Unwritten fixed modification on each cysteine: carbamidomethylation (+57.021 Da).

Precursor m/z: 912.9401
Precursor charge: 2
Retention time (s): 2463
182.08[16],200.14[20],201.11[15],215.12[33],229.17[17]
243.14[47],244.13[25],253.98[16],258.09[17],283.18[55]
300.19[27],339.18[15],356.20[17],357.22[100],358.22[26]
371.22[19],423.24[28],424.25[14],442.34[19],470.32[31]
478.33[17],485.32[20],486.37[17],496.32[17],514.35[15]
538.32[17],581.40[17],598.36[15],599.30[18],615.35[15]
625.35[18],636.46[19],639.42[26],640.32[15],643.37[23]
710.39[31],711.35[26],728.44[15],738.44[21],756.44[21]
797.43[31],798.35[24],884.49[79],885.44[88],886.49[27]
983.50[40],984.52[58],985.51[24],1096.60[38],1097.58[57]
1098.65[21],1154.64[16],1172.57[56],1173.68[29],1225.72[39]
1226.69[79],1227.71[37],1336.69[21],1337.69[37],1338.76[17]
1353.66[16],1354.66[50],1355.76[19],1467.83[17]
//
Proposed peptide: ELGLTEITDAEVEAATY
How sure: very likely
Calculated monoisotopic mass: 1823.8677 Da | Mass error: -1.1 ppm | Matched intensity: 23% | Bonds covered: 8 of 16 | Measured neutral mass: 1823.866 Da | Order not shown by the fragments: E1-L2, L4-T5, T8-E11, V12-A15
Annotation: 182.08 (y1) | 283.18 (y2) | 243.14 (b2) | 300.19 (b3) | 514.35 (b5) | 643.37 (b6) | 756.44 (b7) | 1172.57 (b11) | 496.32 (b5-H2O) | 625.35 (b6-H2O) | 738.44 (b7-H2O) | 1154.64 (b11-H2O) | 215.12 (a2) | 615.35 (a6) | 728.44 (a7) | 1173.68 (b11 isotope)

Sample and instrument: For digestion, trypsin was used. Instrument used: Orbitrap Fusion Lumos. Fragmentation used: HCD. Fragment m/z values are accurate only to about 0.5.